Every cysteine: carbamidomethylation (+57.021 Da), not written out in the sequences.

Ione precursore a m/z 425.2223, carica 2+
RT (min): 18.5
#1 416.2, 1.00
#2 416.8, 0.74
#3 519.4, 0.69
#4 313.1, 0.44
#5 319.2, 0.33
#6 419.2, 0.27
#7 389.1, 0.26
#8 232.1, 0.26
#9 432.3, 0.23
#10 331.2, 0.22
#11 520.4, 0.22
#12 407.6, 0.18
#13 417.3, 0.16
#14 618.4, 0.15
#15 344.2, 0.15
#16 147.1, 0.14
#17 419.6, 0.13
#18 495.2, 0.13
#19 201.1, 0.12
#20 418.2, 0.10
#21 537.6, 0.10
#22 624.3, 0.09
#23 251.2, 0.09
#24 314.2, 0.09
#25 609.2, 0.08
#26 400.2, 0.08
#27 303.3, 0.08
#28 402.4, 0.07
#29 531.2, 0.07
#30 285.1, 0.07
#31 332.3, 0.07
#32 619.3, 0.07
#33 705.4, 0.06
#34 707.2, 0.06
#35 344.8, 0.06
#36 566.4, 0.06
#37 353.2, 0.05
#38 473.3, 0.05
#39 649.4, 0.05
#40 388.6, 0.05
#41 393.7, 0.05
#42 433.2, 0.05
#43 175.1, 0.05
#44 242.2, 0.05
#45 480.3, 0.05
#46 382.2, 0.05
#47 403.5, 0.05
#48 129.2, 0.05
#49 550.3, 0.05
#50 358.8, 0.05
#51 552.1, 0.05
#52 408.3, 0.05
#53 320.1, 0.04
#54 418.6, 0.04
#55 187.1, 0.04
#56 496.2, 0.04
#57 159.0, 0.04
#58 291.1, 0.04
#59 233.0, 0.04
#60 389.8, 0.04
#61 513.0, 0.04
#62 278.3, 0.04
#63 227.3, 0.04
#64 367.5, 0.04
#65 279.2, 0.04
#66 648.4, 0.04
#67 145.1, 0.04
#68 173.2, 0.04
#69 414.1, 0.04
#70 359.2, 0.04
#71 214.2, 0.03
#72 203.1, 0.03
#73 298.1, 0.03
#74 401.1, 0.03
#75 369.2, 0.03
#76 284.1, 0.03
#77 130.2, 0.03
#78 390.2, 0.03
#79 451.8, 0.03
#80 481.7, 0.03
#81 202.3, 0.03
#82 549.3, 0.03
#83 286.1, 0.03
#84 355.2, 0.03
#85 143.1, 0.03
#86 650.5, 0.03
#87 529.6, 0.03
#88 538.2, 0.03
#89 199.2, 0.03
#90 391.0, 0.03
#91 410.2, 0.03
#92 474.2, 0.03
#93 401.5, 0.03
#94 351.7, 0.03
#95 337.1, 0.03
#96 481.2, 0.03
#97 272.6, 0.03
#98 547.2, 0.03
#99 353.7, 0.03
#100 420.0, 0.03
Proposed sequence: SGSVSISGR
Certainty: 0.99
Modified residues: none
Molecular formula: C33H60N12O14
Intensity explained: 36%
Cleavages seen: 5 of 8
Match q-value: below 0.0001
Taxon: Prymnesium parvum
Residues whose order the peaks leave open: S1-G2, S3-V4, S7-G8
What each peak is: 145.1 (b2) | 175.1 (y1) | 232.1 (b3 or y2) | 319.2 (y3) | 331.2 (b4) | 400.2 (b5-18) | 416.2 (precursor-18(2+)) | 432.3 (y4) | 433.2 (y4 13C) | 519.4 (y5) | 520.4 (y5 13C) | 531.2 (b6) | 618.4 (y6 or b7) | 705.4 (y7)

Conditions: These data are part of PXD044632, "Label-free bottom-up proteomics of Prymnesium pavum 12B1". Species sampled: Prymnesium parvum. Experimental condition: strain: 12B1; material: lyophilized cell pellet; extract: tryptic peptides (urea/SDS lysate). Protein digestion was performed with trypsin. For these measurements the instrument was Orbitrap Fusion and fragmentation was done by CID. Fragment masses are of low resolution, good to about 0.5 m/z.